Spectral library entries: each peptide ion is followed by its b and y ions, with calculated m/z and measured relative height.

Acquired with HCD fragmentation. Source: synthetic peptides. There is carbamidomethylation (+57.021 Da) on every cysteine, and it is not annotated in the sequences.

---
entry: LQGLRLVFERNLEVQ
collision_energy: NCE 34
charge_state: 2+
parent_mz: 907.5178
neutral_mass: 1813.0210
peak_list:
  147.076: 14  # y(1)
  242.150: 40  # b(2)
  246.145: 7  # y(2)
  299.171: 31  # b(3)
  412.255: 5  # b(4)
  568.357: 21  # b(5)
  606.864: 31  # b(10) 2+
  663.886: 20  # b(11) 2+
  681.441: 7  # b(6)
  701.894: 6  # y(11) 2+
  720.428: 11  # b(12) 2+
  758.416: 38  # y(6)
  780.509: 27  # b(7)
  784.949: 100  # b(13) 2+
  786.946: 12  # y(13) 2+
  834.483: 18  # b(14) 2+
  850.976: 6  # y(14) 2+
  887.458: 12  # y(7)
  927.577: 15  # b(8)
  1034.526: 25  # y(8)
  1056.620: 29  # b(9)
  1133.595: 18  # y(9)
  1212.721: 3  # b(10)
  1246.679: 30  # y(10)

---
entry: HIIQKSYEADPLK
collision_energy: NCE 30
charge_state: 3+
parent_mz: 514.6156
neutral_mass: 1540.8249
peak_list:
  147.113: 37  # y(1)
  251.150: 47  # b(2)
  260.197: 12  # y(2)
  354.214: 8  # b(6) 2+
  357.250: 100  # y(3)
  364.234: 16  # b(3)
  418.213: 1  # y(7) 2+
  435.745: 3  # b(7) 2+
  472.277: 3  # y(4)
  492.293: 19  # b(4)
  500.267: 5  # b(8) 2+
  525.777: 5  # y(9) 2+
  535.785: 12  # b(9) 2+
  543.314: 13  # y(5)
  589.806: 1  # y(10) 2+
  593.299: 76  # b(10) 2+
  620.388: 8  # b(5)
  641.825: 8  # b(11) 2+
  646.348: 15  # y(11) 2+
  672.356: 17  # y(6)
  698.367: 4  # b(12) 2+
  702.890: 10  # y(12) 2+
  835.420: 18  # y(7)
  922.452: 24  # y(8)
  1050.547: 9  # y(9)
  1185.590: 3  # b(10)

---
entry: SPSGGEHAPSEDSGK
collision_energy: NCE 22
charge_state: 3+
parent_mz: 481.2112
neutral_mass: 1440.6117
peak_list:
  185.092: 24  # b(2)
  272.124: 6  # b(3)
  291.166: 8  # y(3)
  326.638: 13  # b(7) 2+
  360.164: 26  # y(7) 2+
  362.156: 27  # b(8) 2+
  395.682: 7  # y(8) 2+
  557.244: 5  # y(11) 2+
  576.234: 9  # b(12) 2+
  585.755: 23  # y(12) 2+
  629.271: 100  # y(13) 2+
  648.260: 1  # b(14) 2+
  652.269: 7  # b(7)
  677.797: 8  # y(14) 2+
  719.321: 33  # y(7)
  723.306: 10  # b(8)
  790.358: 3  # y(8)

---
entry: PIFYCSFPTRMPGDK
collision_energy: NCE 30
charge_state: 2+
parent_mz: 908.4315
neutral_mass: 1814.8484
peak_list:
  147.113: 14  # y(1)
  211.144: 71  # b(2)
  358.213: 53  # b(3)
  416.214: 34  # y(4)
  521.276: 11  # b(4)
  648.297: 12  # y(11) 2+
  768.339: 8  # b(6)
  803.363: 81  # y(13) 2+
  835.379: 11  # b(14) 2+
  859.905: 14  # y(14) 2+
  901.456: 100  # y(8)
  915.407: 10  # b(7)
  1048.524: 34  # y(9)
  1135.556: 42  # y(10)
  1295.587: 50  # y(11)
  1400.649: 10  # b(11)
  1458.650: 42  # y(12)
  1605.719: 36  # y(13)